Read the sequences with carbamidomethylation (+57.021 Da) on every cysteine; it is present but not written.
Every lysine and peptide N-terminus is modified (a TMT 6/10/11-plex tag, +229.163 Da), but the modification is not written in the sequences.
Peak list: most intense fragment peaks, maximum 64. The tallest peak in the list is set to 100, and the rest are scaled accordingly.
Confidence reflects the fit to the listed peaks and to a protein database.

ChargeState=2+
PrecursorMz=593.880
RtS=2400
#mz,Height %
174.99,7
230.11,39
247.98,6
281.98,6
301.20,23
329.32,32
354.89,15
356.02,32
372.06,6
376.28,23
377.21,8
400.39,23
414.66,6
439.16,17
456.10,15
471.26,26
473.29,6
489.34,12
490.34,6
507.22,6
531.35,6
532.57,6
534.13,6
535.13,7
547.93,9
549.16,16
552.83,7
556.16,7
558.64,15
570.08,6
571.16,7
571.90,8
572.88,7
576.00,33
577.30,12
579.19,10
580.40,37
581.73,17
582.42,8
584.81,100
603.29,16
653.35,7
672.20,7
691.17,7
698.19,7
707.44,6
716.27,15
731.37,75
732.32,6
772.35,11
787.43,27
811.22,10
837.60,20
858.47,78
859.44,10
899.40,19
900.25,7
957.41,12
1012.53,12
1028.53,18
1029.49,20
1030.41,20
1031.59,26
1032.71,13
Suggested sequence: VAALFPALR
Assignment confidence: secure
Modified residues: only the fixed ones; Elemental formula: C54[13C]4H96N13[15N]O12; Backbone bonds with an ion: 7 of 8; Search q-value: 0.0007; Protein: Sequestosome-1 (SQSTM1, Q13501); Location: 51-59; Organism: Homo sapiens; Observed mass: 1185.745 Da
Labelled peaks: y1 (174.99), a1 (301.20), b1 (329.32), b2 (400.39), y4-NH3 (439.16), y4 (456.10), b3 (471.26), prec-H2O^2+ (584.81), y5 (603.29), y6 (716.27), b5 (731.37), b5 13C (732.32), y7 (787.43), y8 (858.47), y8 13C (859.44), b7 (899.40), b7 13C (900.25), b8 (1012.53)

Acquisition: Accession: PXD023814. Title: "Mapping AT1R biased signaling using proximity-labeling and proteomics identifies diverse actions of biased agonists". Sample source (organism): Homo sapiens. Protease for the digest: trypsin. Peptides were fragmented with CID. The fragment scans are low resolution (about ±0.5 m/z).